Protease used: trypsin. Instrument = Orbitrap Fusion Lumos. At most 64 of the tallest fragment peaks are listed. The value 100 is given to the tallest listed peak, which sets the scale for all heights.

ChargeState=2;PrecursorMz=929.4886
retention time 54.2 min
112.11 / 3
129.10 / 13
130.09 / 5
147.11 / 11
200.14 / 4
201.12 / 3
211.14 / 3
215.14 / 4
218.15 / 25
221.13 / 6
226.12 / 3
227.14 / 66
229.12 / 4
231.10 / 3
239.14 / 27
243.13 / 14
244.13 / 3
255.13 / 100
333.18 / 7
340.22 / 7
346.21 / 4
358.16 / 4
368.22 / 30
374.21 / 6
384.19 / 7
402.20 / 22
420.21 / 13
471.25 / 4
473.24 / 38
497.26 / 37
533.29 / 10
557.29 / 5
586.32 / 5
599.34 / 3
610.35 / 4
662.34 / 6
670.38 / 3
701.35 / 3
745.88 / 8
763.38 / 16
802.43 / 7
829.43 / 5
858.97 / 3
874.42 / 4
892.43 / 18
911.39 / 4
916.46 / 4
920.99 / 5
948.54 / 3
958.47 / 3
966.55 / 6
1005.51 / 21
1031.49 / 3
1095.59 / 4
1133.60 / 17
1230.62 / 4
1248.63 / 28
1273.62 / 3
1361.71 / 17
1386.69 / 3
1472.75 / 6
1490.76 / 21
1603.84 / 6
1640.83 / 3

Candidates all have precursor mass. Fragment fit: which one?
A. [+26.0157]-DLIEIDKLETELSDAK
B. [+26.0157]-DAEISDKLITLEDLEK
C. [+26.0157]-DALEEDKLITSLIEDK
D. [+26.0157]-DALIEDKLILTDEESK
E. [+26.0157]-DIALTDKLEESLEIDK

A
Matching b and y ions: 24 for A, 2 for B, 2 for C, 2 for D and 5 for E.

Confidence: 0.90
Annotation:
129.10	y1-H2O
130.09	y1-NH3
147.11	y1
200.14	y2-H2O
201.12	y2-NH3
215.14	internal IE-CO
218.15	y2
227.14	a2
229.12	internal ID
231.10	internal ET
243.13	internal IE
244.13	internal DK
255.13	b2
333.18	y3
340.22	a3
358.16	internal EID
368.22	b3
402.20	y4-H2O
420.21	y4
471.25	internal IEID
497.26	b4
533.29	y5
610.35	b5
662.34	y6
745.88	y13²⁺
763.38	y7
802.43	y14²⁺
858.97	y15²⁺
874.42	y8-H2O
892.43	y8
948.54	b8-H2O
966.55	b8
1005.51	y9
1095.59	b9
1133.60	y10
1230.62	y11-H2O
1248.63	y11
1361.71	y12
1472.75	y13-H2O
1490.76	y13
1603.84	y14
1640.83	b14